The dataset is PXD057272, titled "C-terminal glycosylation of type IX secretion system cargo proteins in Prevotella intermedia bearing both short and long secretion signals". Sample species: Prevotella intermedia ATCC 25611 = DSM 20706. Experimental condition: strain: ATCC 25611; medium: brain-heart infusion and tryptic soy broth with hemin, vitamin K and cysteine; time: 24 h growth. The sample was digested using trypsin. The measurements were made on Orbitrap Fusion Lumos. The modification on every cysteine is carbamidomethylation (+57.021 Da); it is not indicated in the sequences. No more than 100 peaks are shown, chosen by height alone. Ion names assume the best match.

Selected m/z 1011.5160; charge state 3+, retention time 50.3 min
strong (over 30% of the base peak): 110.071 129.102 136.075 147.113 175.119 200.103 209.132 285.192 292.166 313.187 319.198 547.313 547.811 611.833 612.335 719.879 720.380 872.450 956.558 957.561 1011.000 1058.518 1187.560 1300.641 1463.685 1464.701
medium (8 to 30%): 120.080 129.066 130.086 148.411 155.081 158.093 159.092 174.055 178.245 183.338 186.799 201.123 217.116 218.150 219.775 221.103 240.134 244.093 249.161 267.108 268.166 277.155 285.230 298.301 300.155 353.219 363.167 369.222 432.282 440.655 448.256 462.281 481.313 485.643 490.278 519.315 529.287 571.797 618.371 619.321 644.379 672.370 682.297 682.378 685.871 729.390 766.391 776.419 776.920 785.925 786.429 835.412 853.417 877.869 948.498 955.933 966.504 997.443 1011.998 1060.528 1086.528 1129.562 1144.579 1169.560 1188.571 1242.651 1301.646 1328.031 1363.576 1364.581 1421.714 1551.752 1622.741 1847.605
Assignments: 110.071 -> immonium H | 120.080 -> immonium F | 129.066 -> b(2) | 129.102 -> y(1)-H2O | 130.086 -> y(1)-NH3 | 136.075 -> immonium Y | 147.113 -> y(1) | 159.092 -> immonium W | 200.103 -> b(3) | 201.123 -> y(2)-NH3 | 218.150 -> y(2) | 240.134 -> int PAA | 249.161 -> int IY-CO | 267.108 -> int HE | 277.155 -> int IY | 285.192 -> a(4) | 292.166 -> int YK | 300.155 -> int LEG | 313.187 -> b(4) | 319.198 -> y(3) | 353.219 -> int PAAL | 432.282 -> y(4) | 490.278 -> int PAALH | 519.315 -> y(5) | 547.313 -> b(11)++ | 547.811 -> b(11)++ isotope | 611.833 -> b(12)++ | 612.335 -> b(12)++ isotope | 619.321 -> int PAALHE | 682.378 -> y(6) | 719.879 -> b(14)-H2O++ | 720.380 -> b(14)-H2O++ isotope | 776.419 -> b(15)-H2O++ | 776.920 -> b(15)-H2O++ isotope | 872.450 -> y(7) | 956.558 -> b(10) | 957.561 -> b(10) isotope | 1058.518 -> y(9) | 1086.528 -> y(18)-H2O++ | 1187.560 -> y(10) | 1188.571 -> y(10) isotope | 1300.641 -> y(11) | 1301.646 -> y(11) isotope
Candidate sequences:
1. GAAIYKPAALHEFSLYLEGEW[Trp->Kynurenin]YSLTAK	90%
Error: -2.3 ppm
Explained intensity: 62%
Bond coverage: 16 of 26
Neutral mass: 3031.526 Da